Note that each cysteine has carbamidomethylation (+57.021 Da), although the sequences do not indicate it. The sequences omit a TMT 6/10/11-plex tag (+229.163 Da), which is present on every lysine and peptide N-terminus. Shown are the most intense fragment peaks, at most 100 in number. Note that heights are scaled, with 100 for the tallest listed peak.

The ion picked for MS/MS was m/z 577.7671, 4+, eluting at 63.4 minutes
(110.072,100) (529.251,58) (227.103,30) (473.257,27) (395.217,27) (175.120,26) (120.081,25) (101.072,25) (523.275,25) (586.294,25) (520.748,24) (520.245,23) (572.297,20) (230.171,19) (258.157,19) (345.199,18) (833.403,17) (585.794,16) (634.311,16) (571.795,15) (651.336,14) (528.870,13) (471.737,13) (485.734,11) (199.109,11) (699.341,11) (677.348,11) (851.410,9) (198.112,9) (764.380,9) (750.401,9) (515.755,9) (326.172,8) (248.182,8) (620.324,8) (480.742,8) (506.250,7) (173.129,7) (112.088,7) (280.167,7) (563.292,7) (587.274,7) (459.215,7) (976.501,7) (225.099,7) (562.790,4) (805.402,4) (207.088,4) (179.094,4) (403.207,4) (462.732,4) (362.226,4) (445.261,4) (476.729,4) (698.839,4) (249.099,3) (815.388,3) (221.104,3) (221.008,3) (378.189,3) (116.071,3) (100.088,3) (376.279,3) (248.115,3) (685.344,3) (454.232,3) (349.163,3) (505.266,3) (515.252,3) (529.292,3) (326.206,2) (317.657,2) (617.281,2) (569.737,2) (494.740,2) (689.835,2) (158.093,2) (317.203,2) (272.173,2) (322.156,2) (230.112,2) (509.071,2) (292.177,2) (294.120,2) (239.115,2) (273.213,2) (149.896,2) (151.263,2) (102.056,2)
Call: DQFGSSHS(ph)LPEVQQHM(ox)R
Chance of being right: 0.85
Other possibilities: DQFGSS(ph)HSLPEVQQHM(ox)R [0.10]
The fragments leave the site open.
Formula: C91[13C]4H148N28[15N]O34PS; Share of listed intensity explained: 69%; Taxon: Mus musculus; Precursor neutral mass: 2307.039 Da; Order not shown by the fragments: S8-L9, P10-V12
Peak annotations (first sequence): 175.120 y1, 322.156 y2, 459.215 y3, 230.112 y3++, 587.274 y4, 239.115 y5+++, 520.748 y8++, 345.199 b1, 473.257 b2, 620.324 b3, 677.348 b4, 764.380 b5, 851.410 b6, 494.740 b7++, 158.093 y1-NH3, 258.157 y2-CH4SO, 395.217 y3-CH4SO, 198.112 y3-CH4SO++, 523.275 y4-CH4SO, 651.336 y5-CH4SO, 750.401 y6-CH4SO, 976.501 y8-CH4SO, 833.403 b6-H2O, 485.734 b7-H2O++, 529.251 b8-H3PO4++, 585.794 b9-H3PO4++, 698.839 b11-H3PO4++, 317.203 a1, 445.261 a2, 199.109 internal PE-CO, 207.088 internal SH-H2O, 225.099 internal SH, 227.103 internal PE, 326.172 internal PEV, 454.232 internal PEVQ, 101.072 Imm-Q, 102.056 Imm-E, 110.072 Imm-H, 112.088 Imm-R-NH3, 120.081 Imm-F, 230.171 tag ion

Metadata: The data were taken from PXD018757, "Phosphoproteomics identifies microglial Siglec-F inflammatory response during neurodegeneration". Sample from Mus musculus. Conditions of this sample: method: TMT labelled, phosphopeptide enrichment, LC-MS/MS. Digestion was done with trypsin. Precursor fragmentation: HCD.